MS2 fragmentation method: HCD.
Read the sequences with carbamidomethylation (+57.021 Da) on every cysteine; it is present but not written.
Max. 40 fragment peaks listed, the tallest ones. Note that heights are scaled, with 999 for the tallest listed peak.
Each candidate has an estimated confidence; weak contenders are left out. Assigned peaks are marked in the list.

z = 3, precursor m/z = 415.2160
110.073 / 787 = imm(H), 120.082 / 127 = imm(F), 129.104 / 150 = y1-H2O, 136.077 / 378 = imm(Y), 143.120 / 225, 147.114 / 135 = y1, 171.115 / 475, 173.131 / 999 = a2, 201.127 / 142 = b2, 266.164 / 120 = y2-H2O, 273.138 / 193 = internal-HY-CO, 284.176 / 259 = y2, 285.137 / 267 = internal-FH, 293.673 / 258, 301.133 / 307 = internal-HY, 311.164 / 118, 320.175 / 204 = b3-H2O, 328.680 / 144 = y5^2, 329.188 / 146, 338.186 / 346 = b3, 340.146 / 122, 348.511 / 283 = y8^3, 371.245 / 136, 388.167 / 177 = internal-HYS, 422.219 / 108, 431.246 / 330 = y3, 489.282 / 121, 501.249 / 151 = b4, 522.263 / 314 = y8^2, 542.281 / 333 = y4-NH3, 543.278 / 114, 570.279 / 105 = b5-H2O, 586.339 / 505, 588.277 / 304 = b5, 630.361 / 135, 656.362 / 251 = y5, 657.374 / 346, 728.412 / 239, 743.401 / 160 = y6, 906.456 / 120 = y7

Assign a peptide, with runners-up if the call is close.
1) SIHYSPQFHK	near certain, 99%